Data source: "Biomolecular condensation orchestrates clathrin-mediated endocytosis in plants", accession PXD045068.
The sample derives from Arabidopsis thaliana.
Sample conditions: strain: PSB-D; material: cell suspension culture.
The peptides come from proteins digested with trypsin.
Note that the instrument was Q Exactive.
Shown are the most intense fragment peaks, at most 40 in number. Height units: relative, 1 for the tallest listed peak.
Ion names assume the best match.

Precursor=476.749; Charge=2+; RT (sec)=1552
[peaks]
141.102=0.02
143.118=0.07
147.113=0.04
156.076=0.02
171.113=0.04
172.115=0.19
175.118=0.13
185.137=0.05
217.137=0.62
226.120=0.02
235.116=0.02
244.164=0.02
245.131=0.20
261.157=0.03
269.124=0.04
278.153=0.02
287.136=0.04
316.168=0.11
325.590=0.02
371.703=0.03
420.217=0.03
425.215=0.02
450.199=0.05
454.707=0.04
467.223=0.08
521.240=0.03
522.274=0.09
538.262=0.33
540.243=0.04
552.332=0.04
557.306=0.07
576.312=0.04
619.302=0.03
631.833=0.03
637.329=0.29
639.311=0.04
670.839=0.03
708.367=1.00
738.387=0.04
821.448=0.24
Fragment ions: 143.118 is int(AV-CO), 171.113 is int(AV), 175.118 is y1, 217.137 is a2, 245.131 is b2, 287.136 is y2-NH3, 316.168 is b3, 450.199 is y3-NH3, 467.223 is y3, 521.240 is y4-NH3, 538.262 is y4, 637.329 is y5, 708.367 is y6, 821.448 is y7
Putative IDs:
1. MLAVAYER, firm, 99%
Modified residues: none
Elemental formula: C42H69N11O12S
Intensity explained: 75%
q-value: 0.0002
Measured neutral mass: 951.483 Da
Apparently also in the isolation window: STVHDVVLVGGSTR [z=3] - 420.217 is y4, 425.215 is b4, 540.243 is b5, 576.312 is y6, 639.311 is b6